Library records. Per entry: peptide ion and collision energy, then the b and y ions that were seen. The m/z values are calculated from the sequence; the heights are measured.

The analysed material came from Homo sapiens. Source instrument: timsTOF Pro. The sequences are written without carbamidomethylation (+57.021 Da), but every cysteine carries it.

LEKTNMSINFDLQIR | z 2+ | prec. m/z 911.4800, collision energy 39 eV
288.20 Th, 1.000 (y2)
472.28 Th, 0.231 (b4)
529.35 Th, 0.258 (y4)
644.37 Th, 0.258 (y5)
791.44 Th, 0.385 (y6)
804.39 Th, 0.253 (b7)
905.48 Th, 0.412 (y7)
917.48 Th, 0.353 (b8)

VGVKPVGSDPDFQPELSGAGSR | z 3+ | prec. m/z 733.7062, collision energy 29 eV
262.15 Th, 0.200 (y2)
319.17 Th, 0.481 (y3)
362.72 Th, 0.390 (b8++)
384.26 Th, 0.339 (b4)
390.21 Th, 0.155 (y4)
420.23 Th, 0.555 (b9++)
437.22 Th, 1.000 (y9++)
447.23 Th, 0.068 (y5)
468.76 Th, 0.384 (b10++)
481.31 Th, 0.284 (b5)
501.25 Th, 0.452 (y10++)
526.27 Th, 0.268 (b11++)
534.26 Th, 0.071 (y6)
574.79 Th, 0.513 (y11++)
580.38 Th, 0.232 (b6)
599.81 Th, 0.497 (b12++)
637.40 Th, 0.148 (b7)
647.35 Th, 0.200 (y7)
663.84 Th, 0.503 (b13++)
680.83 Th, 0.316 (y13++)
712.36 Th, 0.261 (b14++)
724.44 Th, 0.165 (b8)
776.39 Th, 0.264 (y8)
776.89 Th, 0.326 (b15++)
833.43 Th, 0.194 (b16++)
839.46 Th, 0.410 (b9)
859.90 Th, 0.316 (y17++)
873.44 Th, 0.564 (y9)
905.45 Th, 0.145 (b18++)
908.43 Th, 0.084 (y18++)
936.51 Th, 0.436 (b10)
1001.50 Th, 0.261 (y10)
1050.52 Th, 0.329 (y21++)
1051.54 Th, 0.135 (b11)
1148.57 Th, 0.158 (y11)
1198.61 Th, 0.132 (b12)
1326.67 Th, 0.200 (b13)

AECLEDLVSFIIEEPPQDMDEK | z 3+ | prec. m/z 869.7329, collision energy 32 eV
361.12 Th, 0.593 (b3)
480.21 Th, 1.000 (y8++)
522.22 Th, 0.378 (y4)
603.24 Th, 0.600 (b5)
665.80 Th, 0.415 (y11++)
722.34 Th, 0.985 (y12++)
831.36 Th, 0.666 (b7)
862.36 Th, 0.074 (y7)
930.42 Th, 0.541 (b8)
959.41 Th, 0.563 (y8)
1017.46 Th, 0.141 (b9)
1088.46 Th, 0.326 (y9)
1217.50 Th, 0.452 (y10)
1330.58 Th, 0.178 (y11)

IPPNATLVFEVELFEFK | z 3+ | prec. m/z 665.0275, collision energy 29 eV
294.18 Th, 0.565 (y2)
423.22 Th, 0.441 (y3)
456.25 Th, 0.155 (y7++)
570.29 Th, 0.179 (y4)
594.30 Th, 0.317 (y9++)
594.32 Th, 0.424 (b6)
643.84 Th, 0.365 (y10++)
683.38 Th, 0.238 (y5)
707.41 Th, 0.427 (b7)
806.48 Th, 1.000 (b8)
812.42 Th, 0.372 (y6)
891.97 Th, 0.334 (y15++)
911.49 Th, 0.203 (y7)
953.55 Th, 0.148 (b9)
1040.53 Th, 0.190 (y8)
1082.59 Th, 0.169 (b10)
1187.60 Th, 0.100 (y9)
1286.67 Th, 0.486 (y10)

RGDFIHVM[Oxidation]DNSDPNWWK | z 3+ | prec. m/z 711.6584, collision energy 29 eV
333.19 Th, 1.000 (y2)
363.69 Th, 0.684 (b6++)
544.25 Th, 0.601 (b9++)
589.31 Th, 0.576 (b5)
633.31 Th, 0.753 (y4)
702.30 Th, 0.570 (b12++)
704.30 Th, 0.557 (y11++)
726.37 Th, 0.399 (b6)
730.37 Th, 0.595 (y5)
772.83 Th, 0.456 (y12++)
807.85 Th, 0.639 (b14++)
825.44 Th, 0.285 (b7)
900.89 Th, 0.443 (b15++)
932.43 Th, 0.392 (y7)
1046.47 Th, 0.247 (y8)
1161.50 Th, 0.297 (y9)

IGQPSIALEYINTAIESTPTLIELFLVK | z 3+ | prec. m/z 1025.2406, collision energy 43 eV
299.17 Th, 1.000 (b3)
586.87 Th, 0.917 (y10++)
596.34 Th, 0.323 (b6)
667.38 Th, 0.376 (b7)
780.46 Th, 0.418 (b8)
861.54 Th, 0.594 (y7)

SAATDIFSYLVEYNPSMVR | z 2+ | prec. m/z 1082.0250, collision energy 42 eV
446.19 Th, 0.867 (b5)
559.27 Th, 0.878 (b6)
589.31 Th, 1.000 (y5)
703.36 Th, 0.678 (y6)
793.37 Th, 0.633 (b8)
866.42 Th, 0.667 (y7)
956.44 Th, 0.544 (b9)
995.46 Th, 0.611 (y8)
1094.53 Th, 0.544 (y9)
1168.59 Th, 0.389 (b11)
1207.61 Th, 0.956 (y10)
1604.78 Th, 0.578 (y13)

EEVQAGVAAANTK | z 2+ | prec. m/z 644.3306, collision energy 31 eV
259.09 Th, 0.184 (b2)
358.16 Th, 0.280 (b3)
362.20 Th, 0.377 (y3)
433.24 Th, 0.230 (y4)
486.22 Th, 0.321 (b4)
504.28 Th, 0.184 (y5)
557.26 Th, 0.651 (b5)
575.31 Th, 0.249 (y6)
614.28 Th, 0.386 (b6)
674.38 Th, 0.645 (y7)
731.40 Th, 0.610 (y8)
784.38 Th, 0.318 (b8)
802.44 Th, 1.000 (y9)
930.50 Th, 0.190 (y10)
1029.57 Th, 0.181 (y11)
1141.55 Th, 0.134 (b12)

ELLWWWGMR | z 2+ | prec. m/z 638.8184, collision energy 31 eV
243.13 Th, 0.553 (b2)
356.22 Th, 0.252 (b3)
735.34 Th, 0.679 (y5)
921.42 Th, 1.000 (y6)
1034.50 Th, 0.593 (y7)